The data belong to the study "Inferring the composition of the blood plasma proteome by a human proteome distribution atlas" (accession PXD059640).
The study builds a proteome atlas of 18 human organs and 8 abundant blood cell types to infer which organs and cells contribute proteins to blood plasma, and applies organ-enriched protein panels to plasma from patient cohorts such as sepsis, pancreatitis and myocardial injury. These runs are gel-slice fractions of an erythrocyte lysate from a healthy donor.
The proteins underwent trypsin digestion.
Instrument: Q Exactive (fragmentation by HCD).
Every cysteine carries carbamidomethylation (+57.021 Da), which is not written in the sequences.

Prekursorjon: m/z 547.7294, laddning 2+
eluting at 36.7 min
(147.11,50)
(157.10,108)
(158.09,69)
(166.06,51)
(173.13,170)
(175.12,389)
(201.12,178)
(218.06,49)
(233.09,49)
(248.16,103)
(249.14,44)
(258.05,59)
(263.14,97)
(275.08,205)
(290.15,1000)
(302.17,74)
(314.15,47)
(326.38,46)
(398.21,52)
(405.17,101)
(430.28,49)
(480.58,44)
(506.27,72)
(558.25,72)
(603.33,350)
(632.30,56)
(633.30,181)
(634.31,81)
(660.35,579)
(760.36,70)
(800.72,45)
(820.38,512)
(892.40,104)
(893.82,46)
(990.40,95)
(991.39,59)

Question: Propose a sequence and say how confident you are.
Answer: NCCGPSRPF - near certain, 99%

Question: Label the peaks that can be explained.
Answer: b2-17 at 258.05 | y2 at 263.14 | b2 at 275.08 | y5^2+ at 302.17 | y4 at 506.27 | y5 at 603.33 | y6 at 660.35 | y7 at 820.38

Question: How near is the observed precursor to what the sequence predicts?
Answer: The expected m/z is 547.7289, making the error +0.8 ppm.

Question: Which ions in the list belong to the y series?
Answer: y2, y4, y5, y6 and y7.

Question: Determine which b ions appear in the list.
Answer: b2.

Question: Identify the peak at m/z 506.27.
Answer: That peak, m/z 506.27, is y4: the last 4 residues (SRPF), charge 1+.